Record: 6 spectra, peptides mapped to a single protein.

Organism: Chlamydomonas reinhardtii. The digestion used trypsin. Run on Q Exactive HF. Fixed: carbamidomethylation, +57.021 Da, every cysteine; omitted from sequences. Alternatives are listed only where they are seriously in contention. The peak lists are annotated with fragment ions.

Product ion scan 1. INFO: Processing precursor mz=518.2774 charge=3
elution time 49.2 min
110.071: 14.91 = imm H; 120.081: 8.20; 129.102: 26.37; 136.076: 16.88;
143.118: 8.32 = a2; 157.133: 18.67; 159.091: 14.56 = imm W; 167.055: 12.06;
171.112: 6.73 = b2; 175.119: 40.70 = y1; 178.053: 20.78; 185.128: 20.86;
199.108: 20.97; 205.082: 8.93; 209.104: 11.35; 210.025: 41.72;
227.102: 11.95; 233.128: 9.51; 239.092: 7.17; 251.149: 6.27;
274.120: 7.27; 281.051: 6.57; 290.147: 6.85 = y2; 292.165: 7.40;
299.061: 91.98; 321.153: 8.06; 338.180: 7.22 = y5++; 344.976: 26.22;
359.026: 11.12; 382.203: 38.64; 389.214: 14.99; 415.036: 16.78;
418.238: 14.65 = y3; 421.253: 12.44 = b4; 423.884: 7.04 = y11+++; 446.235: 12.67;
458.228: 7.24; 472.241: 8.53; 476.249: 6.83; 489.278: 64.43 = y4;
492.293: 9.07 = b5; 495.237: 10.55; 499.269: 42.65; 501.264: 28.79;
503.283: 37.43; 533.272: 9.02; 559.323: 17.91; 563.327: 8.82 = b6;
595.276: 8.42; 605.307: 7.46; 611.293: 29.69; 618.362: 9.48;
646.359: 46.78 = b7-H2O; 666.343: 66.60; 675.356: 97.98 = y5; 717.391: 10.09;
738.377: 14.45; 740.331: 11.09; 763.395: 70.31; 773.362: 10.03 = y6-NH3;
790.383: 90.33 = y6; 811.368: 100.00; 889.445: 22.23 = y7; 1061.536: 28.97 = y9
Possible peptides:
1) AVIHAATVDWAKDR (99%)

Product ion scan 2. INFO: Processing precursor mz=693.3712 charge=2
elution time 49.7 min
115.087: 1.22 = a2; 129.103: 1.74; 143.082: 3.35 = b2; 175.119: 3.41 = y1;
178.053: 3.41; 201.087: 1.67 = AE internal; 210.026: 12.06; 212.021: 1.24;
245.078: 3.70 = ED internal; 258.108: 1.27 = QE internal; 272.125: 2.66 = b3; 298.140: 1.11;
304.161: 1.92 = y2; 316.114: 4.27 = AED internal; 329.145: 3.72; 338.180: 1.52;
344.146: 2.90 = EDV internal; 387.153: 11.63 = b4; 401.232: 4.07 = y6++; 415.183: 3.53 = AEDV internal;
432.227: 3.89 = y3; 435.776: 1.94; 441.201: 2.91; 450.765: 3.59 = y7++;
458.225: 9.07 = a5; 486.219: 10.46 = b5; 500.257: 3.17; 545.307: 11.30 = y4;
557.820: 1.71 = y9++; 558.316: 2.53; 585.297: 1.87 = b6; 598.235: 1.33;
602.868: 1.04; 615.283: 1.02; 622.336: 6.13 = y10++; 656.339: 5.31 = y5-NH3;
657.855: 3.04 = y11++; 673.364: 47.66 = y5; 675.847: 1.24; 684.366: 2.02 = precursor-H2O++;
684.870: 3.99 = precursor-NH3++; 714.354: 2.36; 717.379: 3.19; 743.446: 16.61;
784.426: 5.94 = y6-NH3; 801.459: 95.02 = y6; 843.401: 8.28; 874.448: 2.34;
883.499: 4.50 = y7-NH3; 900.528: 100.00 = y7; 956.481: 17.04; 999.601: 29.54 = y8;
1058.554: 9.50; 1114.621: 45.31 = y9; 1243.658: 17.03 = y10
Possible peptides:
1) AAEDVVKQIQER (99%)

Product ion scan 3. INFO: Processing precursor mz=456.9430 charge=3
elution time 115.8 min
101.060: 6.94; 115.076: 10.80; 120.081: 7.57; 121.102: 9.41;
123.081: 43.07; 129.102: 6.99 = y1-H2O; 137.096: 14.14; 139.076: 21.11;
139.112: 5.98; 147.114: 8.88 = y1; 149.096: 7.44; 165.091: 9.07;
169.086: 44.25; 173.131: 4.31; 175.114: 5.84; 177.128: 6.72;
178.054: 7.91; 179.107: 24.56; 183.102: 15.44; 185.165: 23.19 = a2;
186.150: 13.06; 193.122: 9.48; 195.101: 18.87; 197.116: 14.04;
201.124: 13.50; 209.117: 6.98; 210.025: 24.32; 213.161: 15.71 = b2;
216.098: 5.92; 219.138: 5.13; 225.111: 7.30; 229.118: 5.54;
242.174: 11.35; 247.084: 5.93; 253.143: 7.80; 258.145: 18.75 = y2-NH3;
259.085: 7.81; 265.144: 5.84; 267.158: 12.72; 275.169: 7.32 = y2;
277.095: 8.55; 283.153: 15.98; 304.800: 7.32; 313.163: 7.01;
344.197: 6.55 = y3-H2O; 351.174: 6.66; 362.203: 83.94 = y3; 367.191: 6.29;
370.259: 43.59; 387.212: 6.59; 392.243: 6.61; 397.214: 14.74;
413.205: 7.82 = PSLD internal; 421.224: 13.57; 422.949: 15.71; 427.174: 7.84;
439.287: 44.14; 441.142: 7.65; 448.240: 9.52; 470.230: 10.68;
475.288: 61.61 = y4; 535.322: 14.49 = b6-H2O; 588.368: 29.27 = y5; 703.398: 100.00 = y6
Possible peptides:
1) LVVGPSLDLLSQK (99%)

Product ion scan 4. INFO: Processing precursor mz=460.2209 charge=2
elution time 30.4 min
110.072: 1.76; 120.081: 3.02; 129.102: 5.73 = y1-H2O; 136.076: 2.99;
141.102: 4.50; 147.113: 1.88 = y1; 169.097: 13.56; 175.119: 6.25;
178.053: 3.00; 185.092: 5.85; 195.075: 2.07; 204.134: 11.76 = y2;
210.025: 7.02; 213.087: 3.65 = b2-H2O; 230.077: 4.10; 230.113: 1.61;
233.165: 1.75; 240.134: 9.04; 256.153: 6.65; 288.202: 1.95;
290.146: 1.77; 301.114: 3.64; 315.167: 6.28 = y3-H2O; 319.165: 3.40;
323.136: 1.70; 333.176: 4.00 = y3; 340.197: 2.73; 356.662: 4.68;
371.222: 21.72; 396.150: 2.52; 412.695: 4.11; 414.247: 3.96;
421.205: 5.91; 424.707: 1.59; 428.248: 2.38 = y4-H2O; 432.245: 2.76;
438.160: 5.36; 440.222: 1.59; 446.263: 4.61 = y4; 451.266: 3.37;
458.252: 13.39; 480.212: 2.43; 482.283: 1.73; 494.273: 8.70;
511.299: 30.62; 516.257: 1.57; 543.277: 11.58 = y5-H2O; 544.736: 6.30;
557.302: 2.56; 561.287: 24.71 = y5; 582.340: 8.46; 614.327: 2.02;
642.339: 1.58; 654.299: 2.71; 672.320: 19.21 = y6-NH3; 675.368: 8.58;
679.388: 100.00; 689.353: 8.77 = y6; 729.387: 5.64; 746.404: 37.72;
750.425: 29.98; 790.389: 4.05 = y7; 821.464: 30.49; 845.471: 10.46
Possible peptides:
1) [Acetyl]-STQDLEGK (99%)

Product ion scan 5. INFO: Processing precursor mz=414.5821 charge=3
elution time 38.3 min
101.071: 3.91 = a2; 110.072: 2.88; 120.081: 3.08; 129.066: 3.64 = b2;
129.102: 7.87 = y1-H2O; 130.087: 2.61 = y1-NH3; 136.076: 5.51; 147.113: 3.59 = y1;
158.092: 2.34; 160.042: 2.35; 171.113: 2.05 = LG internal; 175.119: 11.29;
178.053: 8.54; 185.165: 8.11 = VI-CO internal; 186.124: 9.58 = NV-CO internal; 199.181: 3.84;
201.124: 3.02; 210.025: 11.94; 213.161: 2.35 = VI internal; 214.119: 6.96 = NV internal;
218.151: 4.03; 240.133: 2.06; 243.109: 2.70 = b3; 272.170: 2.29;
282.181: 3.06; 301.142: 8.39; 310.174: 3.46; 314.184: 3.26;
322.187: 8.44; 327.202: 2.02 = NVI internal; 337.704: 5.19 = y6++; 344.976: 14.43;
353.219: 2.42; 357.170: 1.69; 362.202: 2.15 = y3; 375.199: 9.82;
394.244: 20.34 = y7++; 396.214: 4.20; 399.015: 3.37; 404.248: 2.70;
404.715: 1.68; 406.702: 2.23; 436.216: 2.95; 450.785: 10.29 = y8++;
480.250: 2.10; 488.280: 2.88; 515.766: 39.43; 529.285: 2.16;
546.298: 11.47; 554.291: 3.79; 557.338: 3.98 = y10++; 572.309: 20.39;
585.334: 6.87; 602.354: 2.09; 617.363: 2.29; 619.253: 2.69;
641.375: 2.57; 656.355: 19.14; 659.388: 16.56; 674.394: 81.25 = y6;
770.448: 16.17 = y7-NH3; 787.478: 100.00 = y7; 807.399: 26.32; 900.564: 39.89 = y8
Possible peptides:
1) GANVILGVRNTK (99%)

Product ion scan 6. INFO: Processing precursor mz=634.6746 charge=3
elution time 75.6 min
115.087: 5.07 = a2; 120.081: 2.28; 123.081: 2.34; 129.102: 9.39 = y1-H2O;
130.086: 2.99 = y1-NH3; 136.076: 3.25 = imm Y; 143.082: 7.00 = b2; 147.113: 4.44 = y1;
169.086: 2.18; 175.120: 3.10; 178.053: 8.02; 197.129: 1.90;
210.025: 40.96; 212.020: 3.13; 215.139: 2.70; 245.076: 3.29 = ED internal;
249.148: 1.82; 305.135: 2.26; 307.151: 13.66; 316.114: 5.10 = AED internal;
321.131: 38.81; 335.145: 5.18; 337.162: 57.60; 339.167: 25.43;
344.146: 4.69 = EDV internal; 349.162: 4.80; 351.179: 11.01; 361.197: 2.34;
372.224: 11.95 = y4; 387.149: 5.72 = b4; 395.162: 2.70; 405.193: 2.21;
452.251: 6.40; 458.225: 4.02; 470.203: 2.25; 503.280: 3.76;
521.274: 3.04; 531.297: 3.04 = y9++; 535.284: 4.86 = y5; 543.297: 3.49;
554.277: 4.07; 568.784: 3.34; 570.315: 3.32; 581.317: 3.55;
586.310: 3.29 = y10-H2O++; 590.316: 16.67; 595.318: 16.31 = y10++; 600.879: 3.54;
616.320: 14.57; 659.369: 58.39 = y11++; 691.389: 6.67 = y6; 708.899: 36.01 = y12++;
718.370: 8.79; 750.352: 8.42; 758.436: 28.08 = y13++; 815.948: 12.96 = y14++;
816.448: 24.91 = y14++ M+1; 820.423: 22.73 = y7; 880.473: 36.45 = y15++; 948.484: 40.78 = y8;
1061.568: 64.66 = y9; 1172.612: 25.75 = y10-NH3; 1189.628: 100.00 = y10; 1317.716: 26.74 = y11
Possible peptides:
1) AAEDVVKQIQERYPGAK (99%)

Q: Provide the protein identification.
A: Uncharacterized protein (CHLRE_16g685400v5, A8ISA5).

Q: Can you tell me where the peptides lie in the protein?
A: STQDLEGK (2-9), GANVILGVRNTK (32-43), AAEDVVKQIQER (44-55), AAEDVVKQIQERYPGAK (44-60), LVVGPSLDLLSQK (61-73), AVIHAATVDWAKDR (233-246).

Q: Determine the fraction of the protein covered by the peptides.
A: Residues covered: 64; residues in the protein: 355; coverage: 18%.